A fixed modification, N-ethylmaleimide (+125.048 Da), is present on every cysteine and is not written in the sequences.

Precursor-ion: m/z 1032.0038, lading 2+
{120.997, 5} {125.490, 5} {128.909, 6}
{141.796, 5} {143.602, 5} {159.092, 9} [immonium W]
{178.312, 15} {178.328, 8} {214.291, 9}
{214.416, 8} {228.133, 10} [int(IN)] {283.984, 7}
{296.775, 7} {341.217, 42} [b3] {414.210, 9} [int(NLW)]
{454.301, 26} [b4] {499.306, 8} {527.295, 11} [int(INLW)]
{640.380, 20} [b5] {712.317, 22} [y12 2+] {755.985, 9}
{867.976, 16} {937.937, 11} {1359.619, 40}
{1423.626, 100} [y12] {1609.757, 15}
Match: IINLWPQDM(+15.99)MTSNQISR - uncertain, 50% / IINLWPQDMM(+15.99)TSNQISR - uncertain, 40%
Same sequence; the site is what is uncertain.

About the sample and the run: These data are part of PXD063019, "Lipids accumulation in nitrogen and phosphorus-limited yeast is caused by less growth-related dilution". Species listed for the study: Yarrowia lipolytica and Rhodotorula toruloides. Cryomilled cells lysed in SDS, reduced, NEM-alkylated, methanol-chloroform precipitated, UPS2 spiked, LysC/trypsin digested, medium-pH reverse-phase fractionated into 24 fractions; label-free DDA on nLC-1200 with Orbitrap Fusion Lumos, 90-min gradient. Conditions of this sample: strain: IFO0880; material: cells; method: label-free data-dependent acquisition, Orbitrap Fusion Lumos. The proteins had been digested by trypsin. For these spectra the fragmentation method was HCD.